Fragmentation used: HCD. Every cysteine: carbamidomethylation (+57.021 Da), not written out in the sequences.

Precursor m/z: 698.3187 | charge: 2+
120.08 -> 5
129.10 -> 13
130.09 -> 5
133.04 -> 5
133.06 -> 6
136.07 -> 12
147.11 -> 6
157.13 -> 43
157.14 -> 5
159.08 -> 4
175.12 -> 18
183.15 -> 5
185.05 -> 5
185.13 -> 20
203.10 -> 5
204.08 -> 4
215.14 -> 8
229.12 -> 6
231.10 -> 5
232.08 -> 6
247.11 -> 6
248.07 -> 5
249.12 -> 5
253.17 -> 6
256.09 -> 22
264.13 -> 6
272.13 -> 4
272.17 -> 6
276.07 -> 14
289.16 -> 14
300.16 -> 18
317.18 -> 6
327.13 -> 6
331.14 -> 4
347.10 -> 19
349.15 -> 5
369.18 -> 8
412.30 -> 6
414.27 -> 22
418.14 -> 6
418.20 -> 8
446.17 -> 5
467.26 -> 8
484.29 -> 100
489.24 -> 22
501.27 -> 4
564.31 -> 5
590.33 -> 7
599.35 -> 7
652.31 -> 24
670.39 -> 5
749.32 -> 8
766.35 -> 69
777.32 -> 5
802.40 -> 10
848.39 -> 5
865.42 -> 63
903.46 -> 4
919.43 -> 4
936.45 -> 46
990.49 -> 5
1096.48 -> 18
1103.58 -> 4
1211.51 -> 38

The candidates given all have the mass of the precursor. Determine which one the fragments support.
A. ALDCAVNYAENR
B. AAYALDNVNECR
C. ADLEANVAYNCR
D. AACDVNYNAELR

It is A, ALDCAVNYAENR. Match counts for b and y ions: 12 for A, 1 for B, 3 for C and 2 for D.

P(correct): 99%
Annotated peaks:
mz,ion
175.12,y1 +R
289.16,y2 +N
418.20,y3 +E
489.24,y4 +A
652.31,y5 +Y
766.35,y6 +N
865.42,y7 +V
936.45,y8 +A
1096.48,y9 +C
1211.51,y10 +D
185.13,b2 +AL
300.16,b3 +D
272.13,y2-17
749.32,y6-17
848.39,y7-17
919.43,y8-17
157.13,a2
204.08,CA-28 internal
229.12,LD internal
232.08,CA internal
248.07,DC-28 internal
276.07,DC internal
331.14,CAV internal
347.10,DCA internal
349.15,NYA internal
446.17,DCAV internal
133.04,imm(C(cam))
136.07,imm(Y)